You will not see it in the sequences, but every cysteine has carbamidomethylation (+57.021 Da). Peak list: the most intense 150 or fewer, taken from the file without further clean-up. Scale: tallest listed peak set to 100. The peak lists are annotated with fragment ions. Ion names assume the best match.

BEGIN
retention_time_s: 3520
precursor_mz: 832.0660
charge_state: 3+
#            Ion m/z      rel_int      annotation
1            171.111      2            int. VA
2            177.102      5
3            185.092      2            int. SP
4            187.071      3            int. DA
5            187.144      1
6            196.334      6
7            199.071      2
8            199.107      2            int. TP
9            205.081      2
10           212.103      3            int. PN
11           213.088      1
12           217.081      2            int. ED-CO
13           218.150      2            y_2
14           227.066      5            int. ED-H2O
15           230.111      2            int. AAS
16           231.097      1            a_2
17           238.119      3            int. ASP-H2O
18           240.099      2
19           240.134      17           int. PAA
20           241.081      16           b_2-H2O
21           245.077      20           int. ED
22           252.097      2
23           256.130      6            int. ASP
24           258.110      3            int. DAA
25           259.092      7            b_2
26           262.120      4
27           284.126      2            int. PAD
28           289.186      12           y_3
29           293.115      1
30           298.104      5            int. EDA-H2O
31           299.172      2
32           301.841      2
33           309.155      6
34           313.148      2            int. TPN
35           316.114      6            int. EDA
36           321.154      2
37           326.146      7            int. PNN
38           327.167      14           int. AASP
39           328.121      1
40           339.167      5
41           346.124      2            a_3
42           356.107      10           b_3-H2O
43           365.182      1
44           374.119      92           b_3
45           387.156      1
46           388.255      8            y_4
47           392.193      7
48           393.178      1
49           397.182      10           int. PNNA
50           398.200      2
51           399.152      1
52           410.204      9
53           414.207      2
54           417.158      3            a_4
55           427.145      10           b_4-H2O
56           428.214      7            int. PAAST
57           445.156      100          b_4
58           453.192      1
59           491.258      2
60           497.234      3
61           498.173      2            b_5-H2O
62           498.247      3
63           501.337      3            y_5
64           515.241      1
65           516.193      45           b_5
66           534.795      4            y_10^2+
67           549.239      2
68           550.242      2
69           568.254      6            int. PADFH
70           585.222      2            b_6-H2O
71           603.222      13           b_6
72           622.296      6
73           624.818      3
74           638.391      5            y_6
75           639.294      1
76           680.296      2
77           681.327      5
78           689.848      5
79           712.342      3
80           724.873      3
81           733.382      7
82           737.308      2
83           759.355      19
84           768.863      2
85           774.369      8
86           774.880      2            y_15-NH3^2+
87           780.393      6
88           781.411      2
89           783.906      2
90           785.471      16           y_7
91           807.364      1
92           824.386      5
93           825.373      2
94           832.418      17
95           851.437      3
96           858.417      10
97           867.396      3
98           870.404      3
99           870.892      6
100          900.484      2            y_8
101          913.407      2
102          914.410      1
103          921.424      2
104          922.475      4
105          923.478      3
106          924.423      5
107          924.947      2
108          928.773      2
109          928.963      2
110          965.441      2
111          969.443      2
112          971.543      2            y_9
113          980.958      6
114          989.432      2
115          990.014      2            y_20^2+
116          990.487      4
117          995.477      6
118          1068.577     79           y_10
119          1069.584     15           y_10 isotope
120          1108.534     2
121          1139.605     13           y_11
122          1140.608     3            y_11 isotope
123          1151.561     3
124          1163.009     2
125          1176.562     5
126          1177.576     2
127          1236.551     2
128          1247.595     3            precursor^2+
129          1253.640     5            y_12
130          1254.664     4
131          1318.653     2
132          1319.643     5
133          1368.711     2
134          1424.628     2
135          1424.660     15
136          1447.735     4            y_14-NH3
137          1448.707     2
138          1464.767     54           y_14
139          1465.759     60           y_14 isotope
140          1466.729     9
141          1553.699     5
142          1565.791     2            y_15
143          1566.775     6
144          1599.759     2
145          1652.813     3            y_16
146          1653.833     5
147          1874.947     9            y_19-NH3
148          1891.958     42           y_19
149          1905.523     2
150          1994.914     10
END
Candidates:
1) (ac)-SEDAASPAASTPNNAPADFHLVAAK [99%]
PTMs: acetylation on the N-terminus
Elemental formula: C107H164N30O39
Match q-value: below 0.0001
Protein match: eIF-2-alpha kinase activator GCN1 (SMACR_07644, A0A8S8ZWV6)
Taxon: Sordaria macrospora
Precursor neutral mass: 2493.176 Da
Probably mixed in: GFGYYETIAGGSGAGPTWEGTDGVHVHMTNTR [z=4] - b_3 262.120, y_4 491.258, y_5 622.296, y_6 759.355, y_7 858.417, y_8 995.477, y_13 1424.660, y_14 1553.699, y_18 1994.914

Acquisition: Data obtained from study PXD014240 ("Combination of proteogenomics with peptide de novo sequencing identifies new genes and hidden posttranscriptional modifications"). Sampled organism(s): Sordaria macrospora. Sample details: strain: R19027 (wild type); genotype: wild type; genome: PRJNA391581; material: mycelium; time: 7 days; medium: BMM liquid medium; method: trypsin digestion, pH 8. Digestion enzyme: trypsin.